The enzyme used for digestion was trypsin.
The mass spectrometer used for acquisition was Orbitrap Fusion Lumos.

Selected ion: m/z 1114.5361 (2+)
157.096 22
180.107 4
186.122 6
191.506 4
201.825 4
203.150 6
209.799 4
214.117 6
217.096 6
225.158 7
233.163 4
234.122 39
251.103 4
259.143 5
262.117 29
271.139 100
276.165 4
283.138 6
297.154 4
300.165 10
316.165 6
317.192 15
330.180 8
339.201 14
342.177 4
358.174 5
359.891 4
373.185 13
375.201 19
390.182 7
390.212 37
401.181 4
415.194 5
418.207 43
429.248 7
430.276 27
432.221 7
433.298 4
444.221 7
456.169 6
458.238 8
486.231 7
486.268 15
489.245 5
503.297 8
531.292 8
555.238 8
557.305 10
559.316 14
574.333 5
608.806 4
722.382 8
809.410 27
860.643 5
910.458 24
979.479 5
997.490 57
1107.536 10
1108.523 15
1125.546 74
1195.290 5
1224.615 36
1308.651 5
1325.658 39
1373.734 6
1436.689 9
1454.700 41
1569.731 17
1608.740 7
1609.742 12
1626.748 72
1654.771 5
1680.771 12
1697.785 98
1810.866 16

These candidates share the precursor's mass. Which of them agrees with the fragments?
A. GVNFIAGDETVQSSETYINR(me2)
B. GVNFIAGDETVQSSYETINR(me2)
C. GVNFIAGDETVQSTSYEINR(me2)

C, GVNFIAGDETVQSTSYEINR(me2).

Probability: 0.90
Fragment annotation:
b2: 157.096
y1-NH3: 186.122
y1: 203.150
int. VN: 214.117
int. NF-CO: 234.122
int. SY: 251.103
int. NF: 262.117
b3: 271.139
y2-NH3: 300.165
y2: 317.192
int. NFI: 375.201
a4: 390.212
b4-NH3: 401.181
b4: 418.207
y3: 430.276
a5: 503.297
b5: 531.292
y4: 559.316
y5: 722.382
y6: 809.410
y7: 910.458
y17^2+: 979.479
y8: 997.490
y9-H2O: 1107.536
y9-NH3: 1108.523
y9: 1125.546
y10: 1224.615
y11: 1325.658
y12-H2O: 1436.689
y12: 1454.700
y13: 1569.731
y14-H2O: 1608.740
y14-H2O iso1: 1609.742
y14: 1626.748
y15-NH3: 1680.771
y15: 1697.785
y16: 1810.866